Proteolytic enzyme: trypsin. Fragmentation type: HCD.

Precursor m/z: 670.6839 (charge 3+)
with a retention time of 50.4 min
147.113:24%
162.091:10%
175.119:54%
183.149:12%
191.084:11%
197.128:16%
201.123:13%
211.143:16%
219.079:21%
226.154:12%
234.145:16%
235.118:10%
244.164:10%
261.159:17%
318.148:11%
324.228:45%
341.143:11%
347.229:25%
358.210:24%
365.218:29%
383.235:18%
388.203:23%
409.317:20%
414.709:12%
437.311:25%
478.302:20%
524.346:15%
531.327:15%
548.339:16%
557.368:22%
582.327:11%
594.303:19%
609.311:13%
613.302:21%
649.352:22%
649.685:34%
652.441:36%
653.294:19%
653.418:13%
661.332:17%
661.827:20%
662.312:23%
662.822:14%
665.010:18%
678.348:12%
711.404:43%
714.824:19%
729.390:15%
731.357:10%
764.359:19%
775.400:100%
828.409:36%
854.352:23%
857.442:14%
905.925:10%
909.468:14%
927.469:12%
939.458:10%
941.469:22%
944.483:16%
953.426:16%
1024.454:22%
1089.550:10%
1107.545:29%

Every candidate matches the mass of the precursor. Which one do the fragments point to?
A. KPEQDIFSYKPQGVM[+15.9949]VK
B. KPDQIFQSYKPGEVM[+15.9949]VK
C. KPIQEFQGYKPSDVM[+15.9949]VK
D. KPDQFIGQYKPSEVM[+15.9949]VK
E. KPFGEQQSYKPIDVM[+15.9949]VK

Pick B, KPDQIFQSYKPGEVM[+15.9949]VK. Matches among the b and y ions: 3 for A, 11 for B, 3 for C, 4 for D and 3 for E.

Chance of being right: 99%
Fragment annotation: 147.113 (y1), 678.348 (y6), 775.400 (y7), 388.203 (y7++), 941.469 (y16++), 226.154 (b2), 582.327 (b5), 729.390 (b6), 857.442 (b7), 944.483 (b8), 1107.545 (b9), 711.404 (y7-CH4SO), 909.468 (y16-CH4SO++), 162.091 (b3-H2O++), 609.311 (b10-H2O++), 649.352 (p-CH4SO+++), 665.010 (p-NH3+++), 341.143 (internal-PDQ), 649.685 (p-CH4SO+++ iso1)